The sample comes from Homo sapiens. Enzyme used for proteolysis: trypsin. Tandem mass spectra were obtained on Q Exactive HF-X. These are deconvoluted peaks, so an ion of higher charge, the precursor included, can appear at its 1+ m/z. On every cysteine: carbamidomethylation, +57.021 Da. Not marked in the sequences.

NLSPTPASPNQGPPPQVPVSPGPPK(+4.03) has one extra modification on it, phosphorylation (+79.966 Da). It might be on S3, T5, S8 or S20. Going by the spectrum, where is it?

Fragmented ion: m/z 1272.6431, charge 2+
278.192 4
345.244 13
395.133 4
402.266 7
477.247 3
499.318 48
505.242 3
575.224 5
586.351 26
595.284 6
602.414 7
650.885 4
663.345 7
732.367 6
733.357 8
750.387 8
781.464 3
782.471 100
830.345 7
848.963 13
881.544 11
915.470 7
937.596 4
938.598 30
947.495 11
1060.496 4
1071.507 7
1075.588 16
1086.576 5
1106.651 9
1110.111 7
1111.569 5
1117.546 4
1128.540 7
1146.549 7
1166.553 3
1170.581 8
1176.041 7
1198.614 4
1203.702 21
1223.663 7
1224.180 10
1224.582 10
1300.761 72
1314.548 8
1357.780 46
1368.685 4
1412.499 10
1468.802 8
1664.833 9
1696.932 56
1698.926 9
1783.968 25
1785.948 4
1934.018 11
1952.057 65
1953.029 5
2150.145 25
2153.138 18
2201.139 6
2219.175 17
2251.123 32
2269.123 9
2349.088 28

Site = S3; peptide = NLS(+79.97)PTPASPNQGPPPQVPVSPGPPK(+4.03). Looking at b3 at 395.133, y22(2+) at 1075.588 and y22 at 2150.145, the match is with S3, not with T5. y18 at 1783.968, y20 at 1952.057 and y22 at 2150.145: consistent with S3, not with S8. It is S3, and not S20, that fits y8 at 782.471, y13 at 1300.761 and y20 at 1952.057.

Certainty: confident, 99%
Explained peaks: y3 +PPK(+4.03) at 345.244, y4 +G at 402.266, y5 +P at 499.318, y6 +S at 586.351, y8 +PV at 782.471, y9 +V at 881.544, y11 +PQ at 1106.651, y12 +P at 1203.702, y13 +P at 1300.761, y13(2+) at 650.885, y14 +G at 1357.780, y17 +PNQ at 1696.932, y17(2+) at 848.963, y18 +S at 1783.968, y20 +PA at 1952.057, y22 +PT at 2150.145, y22(2+) at 1075.588, b3 +NLS(+79.97) at 395.133, y15-NH3 at 1468.802, y23-H3PO4 at 2219.175, b5-H2O at 575.224, b7-H3PO4 at 663.345, b8-H2O at 830.345, b12-H3PO4 at 1146.549, b17-H3PO4 at 1664.833, prec-H3PO4(2+) at 1223.663, internal-PASPNQ at 595.284